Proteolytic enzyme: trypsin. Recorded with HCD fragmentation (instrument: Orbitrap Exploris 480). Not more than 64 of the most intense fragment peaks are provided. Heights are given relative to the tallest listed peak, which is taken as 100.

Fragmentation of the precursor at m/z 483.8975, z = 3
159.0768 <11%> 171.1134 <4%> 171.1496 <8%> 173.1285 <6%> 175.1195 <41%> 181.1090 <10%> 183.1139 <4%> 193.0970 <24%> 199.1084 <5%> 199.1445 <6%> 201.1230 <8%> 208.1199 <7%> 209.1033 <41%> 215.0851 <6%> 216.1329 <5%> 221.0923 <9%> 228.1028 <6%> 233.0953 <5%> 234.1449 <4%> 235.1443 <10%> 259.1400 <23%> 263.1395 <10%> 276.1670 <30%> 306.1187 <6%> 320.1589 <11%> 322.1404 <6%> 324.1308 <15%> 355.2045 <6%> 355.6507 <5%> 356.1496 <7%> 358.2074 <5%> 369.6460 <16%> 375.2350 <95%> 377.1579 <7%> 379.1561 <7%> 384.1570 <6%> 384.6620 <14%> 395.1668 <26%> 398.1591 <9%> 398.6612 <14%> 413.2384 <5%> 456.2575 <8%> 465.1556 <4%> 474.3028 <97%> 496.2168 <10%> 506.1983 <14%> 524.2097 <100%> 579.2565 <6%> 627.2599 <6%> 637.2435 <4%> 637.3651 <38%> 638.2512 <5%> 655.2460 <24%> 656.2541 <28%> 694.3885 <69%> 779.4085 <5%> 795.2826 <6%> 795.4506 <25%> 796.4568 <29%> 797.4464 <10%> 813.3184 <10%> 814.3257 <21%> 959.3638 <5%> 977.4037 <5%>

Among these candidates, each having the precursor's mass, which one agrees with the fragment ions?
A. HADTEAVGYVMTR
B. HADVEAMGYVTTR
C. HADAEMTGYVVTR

C fits best. b and y ions matched in the spectrum: 4 for A, 4 for B and 12 for C.

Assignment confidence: 99%
Assignments:
ion	m/z
y1	175.1195
y2	276.1670
y3	375.2350
y4	474.3028
y5	637.3651
y6	694.3885
b2	209.1033
b3	324.1308
b4	395.1668
b5	524.2097
b6	655.2460
b8	813.3184
y2-NH3	259.1400
y3-NH3	358.2074
b3-H2O	306.1187
b4-H2O	377.1579
b5-H2O	506.1983
b6-H2O	637.2435
b7-H2O 2+	369.6460
b8-H2O 2+	398.1591
a2	181.1090
a5	496.2168
a6	627.2599
int. TG	159.0768
int. VV-CO	171.1496
int. VT-CO	173.1285
int. VT-H2O	183.1139
int. GY-CO	193.0970
int. VV	199.1445
int. VT	201.1230
int. MT-H2O	215.0851
int. GY	221.0923
int. MT	233.0953
int. YV-CO	235.1443
int. YV	263.1395
int. GYV	320.1589
int. TGY	322.1404